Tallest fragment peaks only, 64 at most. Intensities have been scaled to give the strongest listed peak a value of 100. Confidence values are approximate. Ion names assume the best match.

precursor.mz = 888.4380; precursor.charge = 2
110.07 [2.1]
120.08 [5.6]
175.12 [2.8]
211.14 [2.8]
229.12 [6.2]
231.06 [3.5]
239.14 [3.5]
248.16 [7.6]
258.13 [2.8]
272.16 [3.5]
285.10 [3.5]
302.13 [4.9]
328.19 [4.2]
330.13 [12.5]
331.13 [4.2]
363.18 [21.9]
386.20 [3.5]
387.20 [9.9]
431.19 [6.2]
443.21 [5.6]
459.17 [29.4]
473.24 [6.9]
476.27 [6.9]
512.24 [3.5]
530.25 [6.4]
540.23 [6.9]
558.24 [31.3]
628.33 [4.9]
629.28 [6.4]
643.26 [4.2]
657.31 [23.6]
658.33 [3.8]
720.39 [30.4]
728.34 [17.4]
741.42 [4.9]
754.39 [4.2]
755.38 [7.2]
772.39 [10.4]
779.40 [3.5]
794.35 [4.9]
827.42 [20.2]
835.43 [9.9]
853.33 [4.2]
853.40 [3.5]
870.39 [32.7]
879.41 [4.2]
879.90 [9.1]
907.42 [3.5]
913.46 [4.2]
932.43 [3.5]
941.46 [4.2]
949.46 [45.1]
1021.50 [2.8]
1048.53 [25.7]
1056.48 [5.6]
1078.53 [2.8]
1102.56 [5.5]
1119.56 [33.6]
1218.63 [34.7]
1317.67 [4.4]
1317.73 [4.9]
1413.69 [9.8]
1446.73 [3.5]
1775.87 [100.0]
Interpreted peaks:
| m/z | ion |
|---|---|
| 248.16 | y2 |
| 363.18 | y3 |
| 476.27 | y4 |
| 720.39 | y6 |
| 835.43 | y7 |
| 949.46 | y8 |
| 1048.53 | y9 |
| 1119.56 | y10 |
| 1218.63 | y11 |
| 1446.73 | y13 |
| 231.06 | b2 |
| 330.13 | b3 |
| 459.17 | b4 |
| 558.24 | b5 |
| 657.31 | b6 |
| 728.34 | b7 |
| 827.42 | b8 |
| 941.46 | b9 |
| 1056.48 | b10 |
| 1413.69 | b13 |
| 932.43 | y8-NH3 |
| 1102.56 | y10-NH3 |
| 540.23 | b5-H2O |
| 302.13 | a3 |
| 913.46 | a9 |
| 1775.87 | precursor |
| 328.19 | VEV internal |
| 443.21 | DVEV internal |
| 473.24 | DPFI internal |
| 120.08 | immonium F |
Call: DDVEVVAVNDPFIDTK, probability 99%
Elemental formula: C78H122N18O29 | Monoisotopic mass: 1774.8625 Da | Explained intensity: 74% | Bond coverage: 12 of 15 | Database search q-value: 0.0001

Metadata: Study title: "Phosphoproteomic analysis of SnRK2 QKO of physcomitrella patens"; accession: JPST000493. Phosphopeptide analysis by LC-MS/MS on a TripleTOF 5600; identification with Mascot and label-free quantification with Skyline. Sample details: organism: Physcomitrella patens. Proteins were cut into peptides with trypsin. Acquisition instrument: TripleTOF 5600.